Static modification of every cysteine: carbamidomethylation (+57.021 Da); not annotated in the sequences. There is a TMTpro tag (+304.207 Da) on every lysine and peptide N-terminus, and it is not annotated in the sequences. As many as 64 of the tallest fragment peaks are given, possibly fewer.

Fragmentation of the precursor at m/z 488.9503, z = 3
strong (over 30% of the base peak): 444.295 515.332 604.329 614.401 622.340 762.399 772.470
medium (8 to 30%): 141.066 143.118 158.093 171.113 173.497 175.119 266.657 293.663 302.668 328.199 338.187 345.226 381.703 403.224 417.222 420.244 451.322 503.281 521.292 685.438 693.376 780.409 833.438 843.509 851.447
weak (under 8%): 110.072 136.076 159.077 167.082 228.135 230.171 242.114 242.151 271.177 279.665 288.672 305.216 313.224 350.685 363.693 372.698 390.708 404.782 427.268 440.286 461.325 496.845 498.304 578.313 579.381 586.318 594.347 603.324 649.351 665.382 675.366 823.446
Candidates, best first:
* DTTASAVAVGLR (firm)
Mods: only the fixed ones | Chemical formula: C56[13C]7H110N16[15N]2O21 | Precursor mass error: +1.5 ppm | Matched intensity: 76% | Bond coverage: 10 of 11 | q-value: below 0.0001 | Protein match: Trifunctional enzyme subunit alpha, mitochondrial (Hadha, Q8BMS1) | Precursor neutral mass: 1463.829 Da | Stretches of unproven order: G10-L11
Labelled peaks:
175.119 y1+
345.226 y3+
444.295 y4+
515.332 y5+
614.401 y6+
685.438 y7+
772.470 y8+
843.509 y9+
420.244 b1+
521.292 b2+
622.340 b3+
693.376 b4+
780.409 b5+
851.447 b6+
158.093 y1-NH3+
271.177 y2-NH3+
328.199 y3-NH3+
427.268 y4-NH3+
498.304 y5-NH3+
503.281 b2-H2O+
604.329 b3-H2O+
675.366 b4-H2O+
762.399 b5-H2O+
833.438 b6-H2O+
594.347 a3+
665.382 a4+
823.446 a6+
141.066 AS-H2O internal
143.118 AV-CO internal
159.077 AS internal
171.113 AV internal
228.135 AVG internal
242.151 AVA internal
305.216 cleaved tag

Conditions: Organism(s): Mus musculus. The sample was digested using trypsin. The mass spectrometer used was Orbitrap Fusion, with HCD as the fragmentation method.